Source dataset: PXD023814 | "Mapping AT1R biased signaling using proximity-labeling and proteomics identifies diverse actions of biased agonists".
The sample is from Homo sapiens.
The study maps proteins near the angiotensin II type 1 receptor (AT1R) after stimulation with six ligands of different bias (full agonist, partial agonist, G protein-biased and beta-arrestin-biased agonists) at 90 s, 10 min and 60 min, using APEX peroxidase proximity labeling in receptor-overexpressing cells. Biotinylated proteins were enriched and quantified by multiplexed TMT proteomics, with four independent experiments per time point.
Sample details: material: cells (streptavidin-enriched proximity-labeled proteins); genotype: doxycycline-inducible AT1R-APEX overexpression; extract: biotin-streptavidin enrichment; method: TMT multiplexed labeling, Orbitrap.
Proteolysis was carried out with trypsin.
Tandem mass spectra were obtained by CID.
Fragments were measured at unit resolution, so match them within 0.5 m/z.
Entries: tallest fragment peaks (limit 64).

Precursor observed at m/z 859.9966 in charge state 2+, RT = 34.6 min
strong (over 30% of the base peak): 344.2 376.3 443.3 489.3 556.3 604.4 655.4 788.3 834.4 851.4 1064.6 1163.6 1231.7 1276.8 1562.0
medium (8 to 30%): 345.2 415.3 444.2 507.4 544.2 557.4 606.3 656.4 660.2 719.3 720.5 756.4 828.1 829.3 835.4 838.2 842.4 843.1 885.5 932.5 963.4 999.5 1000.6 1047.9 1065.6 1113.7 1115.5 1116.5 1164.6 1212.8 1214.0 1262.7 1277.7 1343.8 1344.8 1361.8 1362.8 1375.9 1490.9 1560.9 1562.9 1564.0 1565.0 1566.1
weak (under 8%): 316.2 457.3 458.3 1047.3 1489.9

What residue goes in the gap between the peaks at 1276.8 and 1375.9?
A residue mass of 99.1, that of valine (V), matches the observed gap of 99.1.

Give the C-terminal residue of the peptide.
That is lysine (K).

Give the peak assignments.
y1	376.3
y2	507.4
y3	606.3
y4	720.5
y5	834.4
y6	963.4
y7	1064.6
y8	1163.6
y9	1276.8
y10	1375.9
b1	344.2
b2	443.3
b3	556.3
b4	655.4
b5	756.4
b6	885.5
b7	999.5
b8	1113.7
b9	1212.8
b10	1343.8
y2-H2O	489.3
a1	316.2
a2	415.3
prec-H2O^2+	851.4
b2 M+1	444.2
b3 M+1	557.4
b4 M+1	656.4
y5 M+1	835.4
y7 M+1	1065.6
y8 M+1	1164.6
y9 M+1	1277.7
b10 M+1	1344.8

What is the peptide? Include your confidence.
[TMT6plex]-NVLVTENNVMK[TMT6plex] (0.99)

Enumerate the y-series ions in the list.
y1, y2, y3, y4, y5, y6, y7, y8, y9 and y10.